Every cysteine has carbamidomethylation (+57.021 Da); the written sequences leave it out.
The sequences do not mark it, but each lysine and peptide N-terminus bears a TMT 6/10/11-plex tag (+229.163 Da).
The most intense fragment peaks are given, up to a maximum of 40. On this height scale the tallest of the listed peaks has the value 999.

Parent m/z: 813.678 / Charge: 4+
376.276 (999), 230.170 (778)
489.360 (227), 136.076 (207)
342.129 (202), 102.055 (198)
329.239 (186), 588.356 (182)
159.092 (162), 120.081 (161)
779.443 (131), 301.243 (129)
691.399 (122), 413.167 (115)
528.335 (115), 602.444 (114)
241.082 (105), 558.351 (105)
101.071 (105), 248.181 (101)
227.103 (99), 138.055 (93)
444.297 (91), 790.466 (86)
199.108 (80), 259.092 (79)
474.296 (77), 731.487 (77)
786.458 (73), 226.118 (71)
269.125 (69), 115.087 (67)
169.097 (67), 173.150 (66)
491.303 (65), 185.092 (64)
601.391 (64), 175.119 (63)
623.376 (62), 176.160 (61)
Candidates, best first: no confident match
Precursor neutral mass: 3250.683 Da

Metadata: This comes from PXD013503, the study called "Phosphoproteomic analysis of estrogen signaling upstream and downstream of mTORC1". The biological source of the sample is Homo sapiens. Sample conditions: strain: MCF-7; material: cells; mixed conditions: estrogen; estrogen plus rapamycin. Source instrument: Q Exactive.